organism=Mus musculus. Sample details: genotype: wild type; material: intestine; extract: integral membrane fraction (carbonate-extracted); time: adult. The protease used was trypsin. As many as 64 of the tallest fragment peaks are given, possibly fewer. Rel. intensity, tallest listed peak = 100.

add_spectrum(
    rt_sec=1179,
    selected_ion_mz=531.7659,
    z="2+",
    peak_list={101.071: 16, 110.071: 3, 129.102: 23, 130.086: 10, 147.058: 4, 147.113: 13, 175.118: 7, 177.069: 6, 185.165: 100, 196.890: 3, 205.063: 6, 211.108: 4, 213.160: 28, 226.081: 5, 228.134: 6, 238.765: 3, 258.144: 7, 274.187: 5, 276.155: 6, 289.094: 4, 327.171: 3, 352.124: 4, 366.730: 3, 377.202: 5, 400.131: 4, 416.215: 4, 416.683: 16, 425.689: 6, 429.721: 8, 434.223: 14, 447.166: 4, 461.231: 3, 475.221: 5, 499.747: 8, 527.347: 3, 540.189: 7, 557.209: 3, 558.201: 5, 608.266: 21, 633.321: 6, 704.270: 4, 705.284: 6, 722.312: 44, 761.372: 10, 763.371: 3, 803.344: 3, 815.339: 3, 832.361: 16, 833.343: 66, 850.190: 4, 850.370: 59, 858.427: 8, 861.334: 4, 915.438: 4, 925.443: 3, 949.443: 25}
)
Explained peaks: 147.11 y1 +K, 276.16 y2 +E, 377.20 y3 +T, 434.22 y4 +G, 608.27 y5 +C[Propionamide], 722.31 y6 +N, 850.37 y7 +Q, 425.69 y7(2+), 949.44 y8 +V, 475.22 y8(2+), 213.16 b2 +IV, 129.10 y1-H2O, 130.09 y1-NH3, 258.14 y2-H2O, 416.22 y4-H2O, 705.28 y6-NH3, 832.36 y7-H2O, 833.34 y7-NH3, 416.68 y7-H2O(2+), 185.17 a2, 228.13 internal VQ, 289.09 internal NC[Propionamide], 447.17 internal NC[Propionamide]GT, 101.07 imm(Q)
Interpretation: IVQNC[Propionamide]GTEK
Assignment confidence: probable
PTMs: propionamide on C5
Precursor error: -0.3 ppm
Cleavages seen: 8 of 8
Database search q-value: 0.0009
Order not fixed by the main ion series: none